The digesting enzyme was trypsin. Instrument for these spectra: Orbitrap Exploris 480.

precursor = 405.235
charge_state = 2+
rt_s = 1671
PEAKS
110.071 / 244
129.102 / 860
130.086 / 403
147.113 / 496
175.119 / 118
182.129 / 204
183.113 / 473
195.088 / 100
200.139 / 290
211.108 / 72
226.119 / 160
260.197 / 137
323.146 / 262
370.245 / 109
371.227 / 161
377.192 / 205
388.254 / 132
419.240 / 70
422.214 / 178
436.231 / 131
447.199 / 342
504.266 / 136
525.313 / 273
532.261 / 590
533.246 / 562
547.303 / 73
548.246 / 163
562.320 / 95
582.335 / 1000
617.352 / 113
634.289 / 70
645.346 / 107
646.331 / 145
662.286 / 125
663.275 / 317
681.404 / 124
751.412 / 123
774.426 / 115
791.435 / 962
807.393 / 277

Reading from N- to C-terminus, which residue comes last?
Lysine, symbol K.

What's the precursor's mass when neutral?
808.455 Da, found by subtracting 1.00728 from the m/z and multiplying the difference by 2.

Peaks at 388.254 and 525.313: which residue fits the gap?
The residue mass of histidine (H) is 137.059, which matches the gap of 137.059.

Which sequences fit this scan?
QVGHQLK
Assignment confidence: 0.99

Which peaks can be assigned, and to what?
y1 (147.113) | y2 (260.197) | y3 (388.254) | y4 (525.313) | y5 (582.335) | y6 (681.404) | b4 (422.214) | y1-H2O (129.102) | y1-NH3 (130.086) | y3-H2O (370.245) | y3-NH3 (371.227) | b2-NH3 (211.108) | b5-H2O (532.261) | b5-NH3 (533.246) | b6-H2O (645.346) | b6-NH3 (646.331) | a2 (200.139) | internal GH (195.088) | internal GHQ (323.146) | internal GHQL (436.231) | imm H (110.071)

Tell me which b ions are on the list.
b4.

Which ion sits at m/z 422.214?
The peak at m/z 422.214 belongs to b4, i.e. the first 4 residues (QVGH), charge 1+.